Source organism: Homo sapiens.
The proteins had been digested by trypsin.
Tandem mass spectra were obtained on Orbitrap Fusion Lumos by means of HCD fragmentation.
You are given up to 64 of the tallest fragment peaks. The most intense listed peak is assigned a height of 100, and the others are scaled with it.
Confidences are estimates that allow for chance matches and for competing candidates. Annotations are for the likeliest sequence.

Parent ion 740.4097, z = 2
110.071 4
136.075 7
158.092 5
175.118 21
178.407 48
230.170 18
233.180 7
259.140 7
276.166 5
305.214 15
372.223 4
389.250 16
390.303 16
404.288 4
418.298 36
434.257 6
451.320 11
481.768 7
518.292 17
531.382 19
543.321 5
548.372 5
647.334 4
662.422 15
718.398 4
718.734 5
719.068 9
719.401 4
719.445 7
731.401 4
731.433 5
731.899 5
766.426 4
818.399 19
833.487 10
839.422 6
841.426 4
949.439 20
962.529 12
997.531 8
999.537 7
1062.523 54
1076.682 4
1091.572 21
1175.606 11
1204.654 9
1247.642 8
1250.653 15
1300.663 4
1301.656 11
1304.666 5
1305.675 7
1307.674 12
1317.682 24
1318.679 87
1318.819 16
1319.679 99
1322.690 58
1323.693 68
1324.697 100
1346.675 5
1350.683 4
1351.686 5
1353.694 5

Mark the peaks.
175.118 = y1 +R, 276.166 = y2 +T, 389.250 = y3 +L, 518.292 = y4 +E, 647.334 = y5 +E, 818.399 = y7 +GN, 949.439 = y8 +M, 1062.523 = y9 +L, 418.298 = b1 +(+304.21)-I, 531.382 = b2 +L, 662.422 = b3 +M, 719.445 = b4 +G, 833.487 = b5 +N, 962.529 = b6 +E, 1091.572 = b7 +E, 1204.654 = b8 +L, 158.092 = y1-NH3, 259.140 = y2-NH3, 372.223 = y3-NH3, 390.303 = a1, 731.401 = precursor-H2O++, 731.899 = precursor-NH3++, 305.214 = whole tag

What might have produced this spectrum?
- (+304.21)-ILMGNEELTR (99%)

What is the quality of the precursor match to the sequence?
Compared with the calculated m/z (740.4117), the error amounts to -2.6 ppm.

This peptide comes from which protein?
THO complex subunit 1 (THOC1, Q96FV9), residues 431 to 440.

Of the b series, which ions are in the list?
b1, b2, b3, b4, b5, b6, b7 and b8.

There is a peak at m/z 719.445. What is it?
The peak at m/z 719.445 is assigned to b4, which represents the first 4 residues (ILMG), charge 1+.